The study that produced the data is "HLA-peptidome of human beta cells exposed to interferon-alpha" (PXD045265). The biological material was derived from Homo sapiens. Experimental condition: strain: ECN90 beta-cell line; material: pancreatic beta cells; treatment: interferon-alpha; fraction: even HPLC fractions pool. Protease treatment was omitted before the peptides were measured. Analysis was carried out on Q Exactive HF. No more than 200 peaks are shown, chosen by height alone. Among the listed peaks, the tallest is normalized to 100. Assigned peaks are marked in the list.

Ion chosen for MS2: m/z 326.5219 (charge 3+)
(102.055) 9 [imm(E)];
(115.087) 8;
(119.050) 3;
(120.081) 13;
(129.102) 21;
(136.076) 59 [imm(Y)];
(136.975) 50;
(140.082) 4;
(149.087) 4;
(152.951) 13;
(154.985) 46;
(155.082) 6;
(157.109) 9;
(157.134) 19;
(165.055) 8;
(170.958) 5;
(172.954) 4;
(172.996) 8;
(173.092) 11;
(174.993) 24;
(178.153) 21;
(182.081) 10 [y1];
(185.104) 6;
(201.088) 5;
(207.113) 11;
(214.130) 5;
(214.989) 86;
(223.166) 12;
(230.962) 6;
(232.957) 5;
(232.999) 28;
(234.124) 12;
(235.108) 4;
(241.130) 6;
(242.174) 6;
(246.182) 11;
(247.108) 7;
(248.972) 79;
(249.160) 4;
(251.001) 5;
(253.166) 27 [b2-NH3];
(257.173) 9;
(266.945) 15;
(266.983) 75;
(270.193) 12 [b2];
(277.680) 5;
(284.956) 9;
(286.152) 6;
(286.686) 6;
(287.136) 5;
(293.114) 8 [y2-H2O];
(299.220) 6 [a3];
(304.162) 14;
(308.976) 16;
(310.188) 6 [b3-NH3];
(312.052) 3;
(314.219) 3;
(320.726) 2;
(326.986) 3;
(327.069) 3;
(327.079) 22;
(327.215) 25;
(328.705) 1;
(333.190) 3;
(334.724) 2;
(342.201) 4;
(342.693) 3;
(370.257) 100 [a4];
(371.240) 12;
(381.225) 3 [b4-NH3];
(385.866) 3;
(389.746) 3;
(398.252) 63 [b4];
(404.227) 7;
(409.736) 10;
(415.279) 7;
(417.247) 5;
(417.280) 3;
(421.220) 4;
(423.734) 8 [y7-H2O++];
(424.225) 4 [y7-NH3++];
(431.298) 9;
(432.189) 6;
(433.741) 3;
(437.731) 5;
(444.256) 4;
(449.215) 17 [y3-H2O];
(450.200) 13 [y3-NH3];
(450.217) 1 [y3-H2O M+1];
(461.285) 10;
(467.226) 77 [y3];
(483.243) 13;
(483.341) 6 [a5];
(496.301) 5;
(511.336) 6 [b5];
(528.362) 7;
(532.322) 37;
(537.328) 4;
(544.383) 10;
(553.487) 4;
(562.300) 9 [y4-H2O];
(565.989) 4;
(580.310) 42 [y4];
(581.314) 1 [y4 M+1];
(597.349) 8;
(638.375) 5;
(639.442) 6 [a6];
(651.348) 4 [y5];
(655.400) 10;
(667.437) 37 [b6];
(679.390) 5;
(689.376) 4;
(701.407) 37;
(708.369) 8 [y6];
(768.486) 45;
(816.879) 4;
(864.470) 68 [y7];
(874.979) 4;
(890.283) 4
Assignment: IRGAIREY (prob. 0.99)
Modified residues: none
Molecular formula: C43H72N14O12
Calculated monoisotopic mass: 976.5454 Da
Matched intensity: 35%
Cleavages seen: 7 of 7
Species: Homo sapiens